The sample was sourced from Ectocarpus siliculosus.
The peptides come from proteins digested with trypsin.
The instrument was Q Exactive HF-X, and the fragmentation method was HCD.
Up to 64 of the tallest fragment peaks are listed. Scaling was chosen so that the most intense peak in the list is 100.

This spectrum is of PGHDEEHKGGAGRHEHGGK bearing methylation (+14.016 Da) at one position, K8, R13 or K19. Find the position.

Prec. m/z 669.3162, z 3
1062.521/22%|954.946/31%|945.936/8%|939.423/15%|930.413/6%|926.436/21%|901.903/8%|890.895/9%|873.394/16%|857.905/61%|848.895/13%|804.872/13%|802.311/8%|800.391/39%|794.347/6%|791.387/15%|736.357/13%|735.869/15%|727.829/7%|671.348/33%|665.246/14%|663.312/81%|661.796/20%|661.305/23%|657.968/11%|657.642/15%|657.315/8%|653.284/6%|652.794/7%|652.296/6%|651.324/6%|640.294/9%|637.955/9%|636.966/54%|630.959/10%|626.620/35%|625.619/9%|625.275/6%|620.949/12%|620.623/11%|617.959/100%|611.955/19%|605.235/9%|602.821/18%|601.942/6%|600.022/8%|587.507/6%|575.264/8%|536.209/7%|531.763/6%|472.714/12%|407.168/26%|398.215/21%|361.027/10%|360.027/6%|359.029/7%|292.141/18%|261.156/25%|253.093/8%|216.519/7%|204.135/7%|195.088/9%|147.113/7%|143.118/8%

Supporting ion data: b_8++ at 472.714, y_11++ at 531.763 and y_11+ at 1062.521. Fit: K8, not R13. Judged by y_3+ at 261.156, y_4+ at 398.215 and y_11+ at 1062.521, the fit is to K8 and not to K19. The site of modification is K8; the peptide is PGHDEEHK[+14.0157]GGAGRHEHGGK.

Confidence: strong, 90%
Peak identities:
- y_1+, 147.11
- internal-GH, 195.09
- y_2+, 204.14
- internal-HD, 253.09
- y_3+, 261.16
- b_3+, 292.14
- y_4+, 398.22
- b_4+, 407.17
- b_8++, 472.71
- y_11++, 531.76
- b_5+, 536.21
- y_12++, 602.82
- y_17+++, 617.96
- y_18+++, 636.97
- precursor-H2O+++, 663.31
- b_6+, 665.25
- y_13++, 671.35
- y_14++, 735.87
- y_15-H2O++, 791.39
- y_15++, 800.39
- b_7+, 802.31
- b_15++, 804.87
- y_16-H2O++, 848.90
- y_16++, 857.91
- b_16++, 873.39
- b_17++, 901.90
- y_17++, 926.44
- b_18++, 930.41
- y_18-H2O++, 945.94
- y_18++, 954.95
- y_11+, 1062.52